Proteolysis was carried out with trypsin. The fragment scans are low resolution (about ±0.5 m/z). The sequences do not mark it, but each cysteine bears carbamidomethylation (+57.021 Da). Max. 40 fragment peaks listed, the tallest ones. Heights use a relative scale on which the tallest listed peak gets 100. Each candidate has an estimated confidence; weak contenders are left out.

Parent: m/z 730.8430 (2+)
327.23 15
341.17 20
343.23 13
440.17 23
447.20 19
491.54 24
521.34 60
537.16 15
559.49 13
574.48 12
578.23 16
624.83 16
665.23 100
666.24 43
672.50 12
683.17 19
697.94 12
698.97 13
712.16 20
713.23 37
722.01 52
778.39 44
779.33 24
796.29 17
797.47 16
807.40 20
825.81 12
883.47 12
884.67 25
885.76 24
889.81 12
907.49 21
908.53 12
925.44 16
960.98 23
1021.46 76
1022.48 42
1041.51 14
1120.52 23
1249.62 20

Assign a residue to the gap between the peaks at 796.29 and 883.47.
Spacing 87.18 -> serine (S), residue mass 87.03.

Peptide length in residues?
The peptide has 13 residues.

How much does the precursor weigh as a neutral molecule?
Result 1459.671 Da; calc: (m/z − 1.00728) × 2.

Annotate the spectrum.
447.20 y4+ | 578.23 y5+ | 665.23 y6+ | 778.39 y7+ | 907.49 y8+ | 1021.46 y9+ | 1120.52 y10+ | 1249.62 y11+ | 341.17 b3+ | 440.17 b4+ | 683.17 b6+ | 796.29 b7+ | 883.47 b8+ | 537.16 b5-NH3+ | 722.01 p-H2O++ | 666.24 y6+ isotope | 908.53 y8+ isotope | 1022.48 y9+ isotope

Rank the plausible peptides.
PNEVNEISMANSR (very high)

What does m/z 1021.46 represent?
It is y9+ at m/z 1021.46: the last 9 residues (NEISMANSR), charge 1+.

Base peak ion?
The m/z 665.23 peak is y6+, meaning the last 6 residues (SMANSR), charge 1+.

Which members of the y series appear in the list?
y4, y5, y6, y7, y8, y9, y10 and y11.

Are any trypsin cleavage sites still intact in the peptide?
Zero.